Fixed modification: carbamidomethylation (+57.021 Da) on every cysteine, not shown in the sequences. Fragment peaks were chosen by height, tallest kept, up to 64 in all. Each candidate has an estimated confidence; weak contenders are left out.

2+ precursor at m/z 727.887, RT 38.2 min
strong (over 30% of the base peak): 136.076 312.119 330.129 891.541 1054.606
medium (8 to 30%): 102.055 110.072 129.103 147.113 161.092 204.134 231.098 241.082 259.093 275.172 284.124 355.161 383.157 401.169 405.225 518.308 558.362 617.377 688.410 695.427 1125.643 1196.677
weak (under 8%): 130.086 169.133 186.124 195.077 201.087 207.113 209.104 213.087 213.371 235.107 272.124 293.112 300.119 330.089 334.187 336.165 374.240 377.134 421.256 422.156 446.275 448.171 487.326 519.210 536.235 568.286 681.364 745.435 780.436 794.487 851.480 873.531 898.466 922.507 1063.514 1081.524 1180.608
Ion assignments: y1 147.113; y2 204.134; y3 275.172; y4 374.240; y5 487.326; y6 558.362; y7 695.427; y8 794.487; y9 891.541; y9++ 446.275; y10 1054.606; y11 1125.643; y12 1196.677; b2 259.093; b3 330.129; b4 401.169; b10 1081.524; b11 1180.608; y1-H2O 129.103; y1-NH3 130.086; y2-H2O 186.124; b2-H2O 241.082; b3-H2O 312.119; b4-H2O 383.157; b10-H2O 1063.514; a1 102.055; a2 231.098; int EA 201.087; int AY-CO 207.113; int HA 209.104; int AY 235.107; int EAA 272.124; int PVH 334.187; int PVHA 405.225; int VHAL 421.256; int PVHAL 518.308; int PVHALV 617.377; immonium H 110.072; immonium Y 136.076
Proposed sequence: EEAAYPVHALVAGK
Conf.: confident
Modified residues: none; Monoisotopic mass: 1453.7565 Da; Share of listed intensity explained: 83%; Protein match: Glycine dehydrogenase (decarboxylating) (gcvP, A0A4Y4BAK5); Residues: 926-939; Precursor neutral mass: 1453.759 Da

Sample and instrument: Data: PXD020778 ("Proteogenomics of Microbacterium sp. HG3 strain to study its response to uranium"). Source organism: Microbacterium sp. Sample conditions: strain: HG3. The peptides come from proteins digested with trypsin. Analysis was carried out on Q Exactive HF.